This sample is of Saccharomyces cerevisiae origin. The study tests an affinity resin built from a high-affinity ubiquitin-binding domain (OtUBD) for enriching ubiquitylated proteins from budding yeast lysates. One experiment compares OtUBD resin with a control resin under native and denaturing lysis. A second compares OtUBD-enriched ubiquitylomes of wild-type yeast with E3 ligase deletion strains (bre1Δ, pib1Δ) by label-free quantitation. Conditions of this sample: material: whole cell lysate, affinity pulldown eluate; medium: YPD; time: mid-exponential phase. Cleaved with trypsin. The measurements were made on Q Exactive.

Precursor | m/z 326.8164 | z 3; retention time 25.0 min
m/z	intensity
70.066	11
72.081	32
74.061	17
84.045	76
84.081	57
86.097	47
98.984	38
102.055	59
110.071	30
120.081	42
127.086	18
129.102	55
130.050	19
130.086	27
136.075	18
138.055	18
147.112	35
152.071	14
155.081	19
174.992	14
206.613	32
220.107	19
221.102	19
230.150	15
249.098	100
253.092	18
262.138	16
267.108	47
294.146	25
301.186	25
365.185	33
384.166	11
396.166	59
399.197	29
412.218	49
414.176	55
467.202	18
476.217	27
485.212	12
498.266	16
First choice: EHFAEAM(ox)K [very high]
Modifications: oxidation on M7
Monoisotopic mass: 977.4277 Da
Mass error: -0.3 ppm
Bond coverage: 6 of 7
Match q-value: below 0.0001
From protein: Cell division control protein 48 (CDC48, P25694)
Protein positions: 756-763
Protein's organism: Saccharomyces cerevisiae
Explained peaks: y1 at 147.112 | y1++ at 74.061 | y2 at 294.146 | y3 at 365.185 | b2 at 267.108 | b3 at 414.176 | b4 at 485.212 | y1-H2O at 129.102 | y1-NH3 at 130.086 | y2-CH4SO at 230.150 | y3-CH4SO at 301.186 | y4-H2O at 476.217 | b2-H2O at 249.098 | b3-H2O at 396.166 | b4-H2O at 467.202 | a1 at 102.055 | imm E-H2O at 84.045 | imm K-NH3 at 84.081 | imm H at 110.071 | imm F at 120.081